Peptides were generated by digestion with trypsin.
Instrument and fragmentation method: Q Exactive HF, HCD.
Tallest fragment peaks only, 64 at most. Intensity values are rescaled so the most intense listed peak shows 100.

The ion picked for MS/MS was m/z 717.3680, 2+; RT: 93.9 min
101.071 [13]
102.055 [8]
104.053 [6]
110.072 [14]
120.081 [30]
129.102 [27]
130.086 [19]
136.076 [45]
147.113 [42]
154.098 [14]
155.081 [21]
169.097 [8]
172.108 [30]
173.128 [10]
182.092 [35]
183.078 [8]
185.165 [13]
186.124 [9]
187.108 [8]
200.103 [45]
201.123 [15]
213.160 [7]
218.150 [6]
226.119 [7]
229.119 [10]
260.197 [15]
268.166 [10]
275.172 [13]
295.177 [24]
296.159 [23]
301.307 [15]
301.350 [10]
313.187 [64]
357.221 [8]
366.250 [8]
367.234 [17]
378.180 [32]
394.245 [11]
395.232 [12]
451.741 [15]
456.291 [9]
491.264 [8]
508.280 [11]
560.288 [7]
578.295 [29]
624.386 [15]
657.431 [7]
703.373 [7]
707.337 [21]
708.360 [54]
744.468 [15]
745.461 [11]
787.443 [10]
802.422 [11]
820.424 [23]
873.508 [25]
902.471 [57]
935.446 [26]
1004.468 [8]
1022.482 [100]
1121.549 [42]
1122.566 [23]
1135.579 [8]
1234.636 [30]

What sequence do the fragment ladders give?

The precursor at m/z 717.3680, charge 2+, has a neutral mass of 1432.721 Da.

y ladder from the C-terminus, baseline water + proton = 19.018:
y1 147.113: +128.095 = K
y2 218.150: +71.037 = A
y3 275.172: +57.022 = G
y4 378.180: +103.008 = C
y5 491.264: +113.084 = L/I
y6 578.295: +87.031 = S
y7 707.337: +129.042 = E
y8 820.424: +113.087 = L/I
y9 935.446: +115.022 = D
y10 1022.482: +87.036 = S
y11 1121.549: +99.067 = V
y12 1234.636: +113.087 = L/I
MH+ minus the last y ion: 199.09 = a gap consistent with A + Q

The b ladder begins at 1.007 (a proton) and is read from the N-terminus:
b2 200.103: +199.096 = a gap consistent with A + Q
b3 313.187: +113.084 = L/I

Partial sequence: [199.096 Da]LVSDLESLCGAK. L is written for L/I.

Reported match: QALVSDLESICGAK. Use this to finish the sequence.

Gap 199.096 -> QA (199.096)
Calculated mass 1432.723 Da; observed 1432.721 Da.

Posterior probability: 0.99
Peaks accounted for: y1+ 147.11, y2+ 218.15, y3+ 275.17, y4+ 378.18, y5+ 491.26, y6+ 578.30, y7+ 707.34, y8+ 820.42, y9+ 935.45, y10+ 1022.48, y11+ 1121.55, y12+ 1234.64, b2+ 200.10, b3+ 313.19, y1-H2O+ 129.10, y1-NH3+ 130.09, y2-NH3+ 201.12, y6-H2O+ 560.29, y10-H2O+ 1004.47, b2-H2O+ 182.09, b2-NH3+ 183.08, b3-H2O+ 295.18, b3-NH3+ 296.16, b4-H2O+ 394.25, b4-NH3+ 395.23, a1+ 101.07, a2+ 172.11, parent-H2O++ 708.36, internal VS-H2O 169.10, internal LV-CO 185.17, internal VS 187.11, internal LV 213.16, internal DL 229.12, Imm-E 102.06